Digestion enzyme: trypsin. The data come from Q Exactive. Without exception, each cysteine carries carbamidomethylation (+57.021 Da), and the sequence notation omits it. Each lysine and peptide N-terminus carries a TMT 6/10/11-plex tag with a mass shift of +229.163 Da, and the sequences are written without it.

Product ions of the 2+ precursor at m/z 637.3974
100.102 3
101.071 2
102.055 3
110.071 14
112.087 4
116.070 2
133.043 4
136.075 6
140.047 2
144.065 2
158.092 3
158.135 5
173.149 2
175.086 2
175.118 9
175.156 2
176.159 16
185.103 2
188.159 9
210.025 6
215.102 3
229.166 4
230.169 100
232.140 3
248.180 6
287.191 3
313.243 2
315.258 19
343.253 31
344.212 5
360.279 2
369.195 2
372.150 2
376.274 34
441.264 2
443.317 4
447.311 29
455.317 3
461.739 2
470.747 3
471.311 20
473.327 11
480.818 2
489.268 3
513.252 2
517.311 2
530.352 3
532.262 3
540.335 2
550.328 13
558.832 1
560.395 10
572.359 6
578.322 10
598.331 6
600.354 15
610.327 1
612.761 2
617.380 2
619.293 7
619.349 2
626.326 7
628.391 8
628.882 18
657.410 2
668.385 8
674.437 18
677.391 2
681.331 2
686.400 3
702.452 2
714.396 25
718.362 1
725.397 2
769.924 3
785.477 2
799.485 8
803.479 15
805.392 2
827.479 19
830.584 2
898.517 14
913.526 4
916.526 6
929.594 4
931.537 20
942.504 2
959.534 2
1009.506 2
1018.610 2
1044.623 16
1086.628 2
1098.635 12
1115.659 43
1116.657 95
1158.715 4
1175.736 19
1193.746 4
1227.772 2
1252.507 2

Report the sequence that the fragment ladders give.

Converting the precursor at m/z 637.3974 (2+) to neutral mass gives 1272.780 Da.

Take water plus a proton (19.018) as the start and read the y series from the C-terminus:
y1 376.274: +357.256 = K(+229.16)
y2 447.311: +71.037 = A
y3 560.395: +113.084 = L/I
y4 674.437: +114.042 = N
y5 803.479: +129.042 = E
y6 931.537: +128.058 = Q
Gap from the last y ion to MH+: 342.25 = L/I with the terminal +229.16

Here is the b series, read from the N-terminus and starting from a proton (1.007):
b1 343.253: +342.246 = L/I with the terminal +229.16
b2 471.311: +128.058 = Q
b3 600.354: +129.043 = E
b4 714.396: +114.042 = N
b5 827.479: +113.083 = L/I
b6 898.517: +71.038 = A
Subtract the last b ion from the whole peptide (MH+, less water): 357.26 = K(+229.16)

The matched peptide is LQENIAK, calculated mass 1272.781 Da. These steps cannot tell L from I.

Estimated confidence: 0.99
What each peak is: imm. Q at 101.071 | imm. E at 102.055 | tag ion at 230.169 | a1 at 315.258 | b1 at 343.253 | internal QEN at 372.150 | y1 at 376.274 | a2 at 443.317 | y2 at 447.311 | b2 at 471.311 | y3 at 560.395 | a3 at 572.359 | b3 at 600.354 | prec-H2O++ at 628.391 | prec-NH3++ at 628.882 | y4-NH3 at 657.410 | y4 at 674.437 | a4 at 686.400 | b4 at 714.396 | a5 at 799.485 | y5 at 803.479 | b5 at 827.479 | b6 at 898.517 | y6-H2O at 913.526 | y6 at 931.537